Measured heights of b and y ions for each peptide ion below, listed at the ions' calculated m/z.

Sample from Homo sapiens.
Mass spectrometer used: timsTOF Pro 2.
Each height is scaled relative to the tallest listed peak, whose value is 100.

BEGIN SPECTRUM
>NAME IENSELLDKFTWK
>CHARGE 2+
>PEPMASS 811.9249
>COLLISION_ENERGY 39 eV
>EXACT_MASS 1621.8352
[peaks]
243.1339 / 97 b2
333.1921 / 81 y2
357.1768 / 77 b3
434.2398 / 98 y3
444.2089 / 78 b4
573.2515 / 43 b5
581.3082 / 77 y4
686.3356 / 48 b6
824.4301 / 100 y6
914.4465 / 72 b8
937.5142 / 46 y7
1050.5983 / 79 y8
1179.6409 / 57 y9
1189.6100 / 63 b10
1266.6729 / 57 y10
1380.7158 / 51 y11
END SPECTRUM

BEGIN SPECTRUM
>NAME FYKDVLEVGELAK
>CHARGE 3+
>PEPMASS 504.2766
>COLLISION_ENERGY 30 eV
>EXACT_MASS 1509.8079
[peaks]
218.1499 / 82 y2
448.2316 / 45 b7^2
517.2980 / 36 y5
554.2609 / 54 b4
600.8453 / 57 y11^2
616.3665 / 69 y6
653.3293 / 100 b5
745.4091 / 65 y7
766.4134 / 34 b6
895.4560 / 59 b7
1072.5885 / 50 y10
END SPECTRUM

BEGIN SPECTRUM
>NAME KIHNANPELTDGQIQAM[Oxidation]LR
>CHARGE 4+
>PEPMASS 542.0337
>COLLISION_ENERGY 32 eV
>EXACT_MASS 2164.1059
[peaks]
288.2030 / 24 y2
339.6877 / 37 b6^2
379.2452 / 32 b3
388.2141 / 47 b7^2
435.2384 / 12 y3
438.2420 / 6 y7^2
452.7354 / 48 b8^2
493.2881 / 22 b4
506.2755 / 34 y4
509.2774 / 34 b9^2
524.2662 / 42 y9^2
559.8013 / 27 b10^2
564.3253 / 24 b5
617.3148 / 46 b11^2
634.3341 / 100 y5
645.8255 / 25 b12^2
678.3682 / 38 b6
709.8548 / 23 b13^2
747.4182 / 17 y6
875.4767 / 17 y7
904.4636 / 23 b8
932.4982 / 19 y8
1017.5476 / 23 b9
1290.6437 / 14 b12
1418.7023 / 8 b13
END SPECTRUM

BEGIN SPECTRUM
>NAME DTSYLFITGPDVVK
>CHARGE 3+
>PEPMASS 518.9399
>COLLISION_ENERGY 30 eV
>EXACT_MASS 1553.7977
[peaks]
217.0819 / 26 b2
304.1139 / 55 b3
345.2496 / 35 y3
358.2029 / 50 y7^2
460.2766 / 36 y4
467.1772 / 46 b4
557.3293 / 34 y5
580.2613 / 42 b5
614.3508 / 36 y6
715.3985 / 100 y7
727.3297 / 37 b6
828.4825 / 26 y8
975.5510 / 22 y9
END SPECTRUM